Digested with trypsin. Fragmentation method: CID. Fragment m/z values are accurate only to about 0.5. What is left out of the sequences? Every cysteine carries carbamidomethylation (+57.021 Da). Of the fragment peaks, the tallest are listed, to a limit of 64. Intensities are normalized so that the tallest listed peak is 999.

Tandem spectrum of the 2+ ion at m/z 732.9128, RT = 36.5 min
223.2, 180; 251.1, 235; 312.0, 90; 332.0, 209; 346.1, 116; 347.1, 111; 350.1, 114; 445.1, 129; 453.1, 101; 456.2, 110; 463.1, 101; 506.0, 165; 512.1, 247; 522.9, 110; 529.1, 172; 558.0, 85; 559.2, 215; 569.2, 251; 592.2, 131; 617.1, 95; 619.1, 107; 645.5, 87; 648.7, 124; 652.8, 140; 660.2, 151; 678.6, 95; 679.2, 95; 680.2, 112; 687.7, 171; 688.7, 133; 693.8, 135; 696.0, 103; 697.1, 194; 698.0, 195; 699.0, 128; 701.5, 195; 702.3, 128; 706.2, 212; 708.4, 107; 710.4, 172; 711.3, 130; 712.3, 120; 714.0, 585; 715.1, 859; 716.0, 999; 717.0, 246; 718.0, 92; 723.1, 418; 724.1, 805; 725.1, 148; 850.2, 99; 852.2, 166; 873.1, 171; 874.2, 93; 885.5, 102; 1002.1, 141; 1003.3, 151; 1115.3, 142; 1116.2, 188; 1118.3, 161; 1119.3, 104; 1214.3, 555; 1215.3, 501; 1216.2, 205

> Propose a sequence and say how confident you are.
HIVLENVQNASLK, probability 0.99

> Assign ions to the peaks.
- 1214.3: y11
- 1215.3: y11 M+1
- 251.1: b2
- 706.2: b6
- 332.0: b3-H2O
- 873.1: y8
- 1118.3: b10
- 660.2: y6
- 1115.3: y10
- 1002.1: y9
- 592.2: b5
- 445.1: b4-H2O
- 350.1: b3
- 1119.3: b10 M+1
- 463.1: b4
- 874.2: y8 M+1
- 558.0: y10++

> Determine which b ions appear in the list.
b2, b3, b4, b5, b6 and b10.